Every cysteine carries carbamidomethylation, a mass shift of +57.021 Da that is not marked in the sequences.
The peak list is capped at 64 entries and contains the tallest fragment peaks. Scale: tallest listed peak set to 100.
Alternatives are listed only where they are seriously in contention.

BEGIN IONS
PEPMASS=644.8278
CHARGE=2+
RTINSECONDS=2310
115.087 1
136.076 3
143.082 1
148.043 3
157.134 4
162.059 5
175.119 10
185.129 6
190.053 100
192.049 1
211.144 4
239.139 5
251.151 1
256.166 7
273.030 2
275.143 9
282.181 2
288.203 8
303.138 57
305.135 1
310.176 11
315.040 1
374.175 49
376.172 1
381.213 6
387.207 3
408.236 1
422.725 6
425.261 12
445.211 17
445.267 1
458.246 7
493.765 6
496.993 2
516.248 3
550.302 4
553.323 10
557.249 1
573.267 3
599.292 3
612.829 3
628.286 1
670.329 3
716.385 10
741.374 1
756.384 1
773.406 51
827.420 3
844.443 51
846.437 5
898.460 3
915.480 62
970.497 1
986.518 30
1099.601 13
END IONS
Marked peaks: 175.119 is y1 +R | 288.203 is y2 +I | 425.261 is y3 +H | 553.323 is y4 +Q | 716.385 is y5 +Y | 773.406 is y6 +G | 387.207 is y6^2 | 844.443 is y7 +A | 422.725 is y7^2 | 915.480 is y8 +A | 458.246 is y8^2 | 986.518 is y9 +A | 493.765 is y9^2 | 1099.601 is y10 +I | 550.302 is y10^2 | 190.053 is b1 +[Acetyl]-M[Oxidation] | 303.138 is b2 +I | 374.175 is b3 +A | 445.211 is b4 +A | 516.248 is b5 +A | 573.267 is b6 +G | 408.236 is y3-NH3 | 756.384 is y6-NH3 | 827.420 is y7-NH3 | 898.460 is y8-NH3 | 239.139 is b2-CH4SO | 310.176 is b3-CH4SO | 381.213 is b4-CH4SO | 162.059 is a1 | 275.143 is a2 | 612.829 is prec-CH4SO^2 | 115.087 is int AA-CO | 143.082 is int AA | 157.134 is int IA-CO | 185.129 is int IA | 251.151 is int HI | 256.166 is int IAA | 136.076 is immonium Y
Top hit: [Acetyl]-M[Oxidation]IAAAGYQHIR, probability 0.99
Mods: acetylation on the N-terminus and oxidation on M1
Formula: C56H89N17O16S
Bonds covered: 10 of 10
Source protein: Target of rapamycin complex subunit LST8 (MLST8, Q9BVC4)
Protein positions: 56-66
Species: Homo sapiens
Precursor neutral mass: 1287.641 Da

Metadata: Sample from Homo sapiens. How were the ions fragmented? By HCD.